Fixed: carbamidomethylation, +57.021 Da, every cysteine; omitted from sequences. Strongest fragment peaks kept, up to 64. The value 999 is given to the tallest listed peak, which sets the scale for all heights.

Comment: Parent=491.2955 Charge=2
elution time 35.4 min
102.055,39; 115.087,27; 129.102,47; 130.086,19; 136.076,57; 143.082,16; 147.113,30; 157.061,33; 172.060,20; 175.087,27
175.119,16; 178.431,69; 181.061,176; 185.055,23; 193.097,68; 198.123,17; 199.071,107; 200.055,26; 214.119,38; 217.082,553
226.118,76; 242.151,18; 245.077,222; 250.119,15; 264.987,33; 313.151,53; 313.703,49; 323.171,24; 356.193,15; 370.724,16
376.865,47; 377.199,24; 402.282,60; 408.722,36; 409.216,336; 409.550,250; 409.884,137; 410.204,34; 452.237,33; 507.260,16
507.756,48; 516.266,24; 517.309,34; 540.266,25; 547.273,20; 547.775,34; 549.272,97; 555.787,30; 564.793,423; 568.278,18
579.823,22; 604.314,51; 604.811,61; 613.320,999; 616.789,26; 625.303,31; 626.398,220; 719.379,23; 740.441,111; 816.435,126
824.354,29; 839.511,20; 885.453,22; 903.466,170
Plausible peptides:
* AAVNPGVVVR, 40%
Explained peaks: a2 115.09, b2 143.08, y1 175.12, b3 242.15, y6++ 313.70, b4 356.19, y7++ 370.72, y6 626.40, y7 740.44, y8 839.51

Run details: The sample was sourced from Homo sapiens. The sample: material: synovial fluid, immunoprecipitated; clinical group: rheumatoid arthritis. Cleavage enzyme: trypsin. Spectra were acquired by HCD fragmentation; the instrument was Orbitrap Fusion Lumos.